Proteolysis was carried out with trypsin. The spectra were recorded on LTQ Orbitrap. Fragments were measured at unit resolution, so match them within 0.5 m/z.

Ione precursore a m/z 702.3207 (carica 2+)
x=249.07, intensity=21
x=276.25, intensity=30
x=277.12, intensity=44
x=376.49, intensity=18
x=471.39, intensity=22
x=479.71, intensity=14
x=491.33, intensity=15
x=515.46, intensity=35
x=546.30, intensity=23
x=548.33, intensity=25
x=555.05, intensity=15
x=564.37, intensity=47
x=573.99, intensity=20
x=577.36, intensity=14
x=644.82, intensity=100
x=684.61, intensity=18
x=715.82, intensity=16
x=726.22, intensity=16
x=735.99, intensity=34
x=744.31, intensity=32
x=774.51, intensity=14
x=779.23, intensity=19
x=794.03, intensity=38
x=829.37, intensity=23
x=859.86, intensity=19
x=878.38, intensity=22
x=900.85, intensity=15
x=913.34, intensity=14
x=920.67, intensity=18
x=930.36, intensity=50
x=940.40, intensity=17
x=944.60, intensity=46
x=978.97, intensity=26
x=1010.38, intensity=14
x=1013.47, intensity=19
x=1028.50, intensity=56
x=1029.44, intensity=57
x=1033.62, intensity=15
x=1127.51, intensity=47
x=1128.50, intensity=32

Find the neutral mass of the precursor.
Multiplying (m/z − 1.00728) by 2 gives a neutral mass of 1402.627 Da.

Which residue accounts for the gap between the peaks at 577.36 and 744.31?
The distance between the peaks is 166.95, which fits the residue mass of serine (S) with phosphorylation, 167.00.

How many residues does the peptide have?
Its length is 11 residues.

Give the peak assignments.
- 249.07: a2
- 276.25: y2
- 277.12: b2
- 515.46: y9-H3PO4++
- 564.37: y9++
- 577.36: y4
- 726.22: y5-H2O
- 744.31: y5
- 930.36: y8-H3PO4
- 1010.38: y8-H2O
- 1013.47: b8
- 1028.50: y8
- 1029.44: y9-H3PO4
- 1127.51: y9

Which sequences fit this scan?
LYVGNLS(+79.97)WDTR
Confidence: high

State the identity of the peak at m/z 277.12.
The ion observed at m/z 277.12 is b2. It represents the first 2 residues (LY), charge 1+.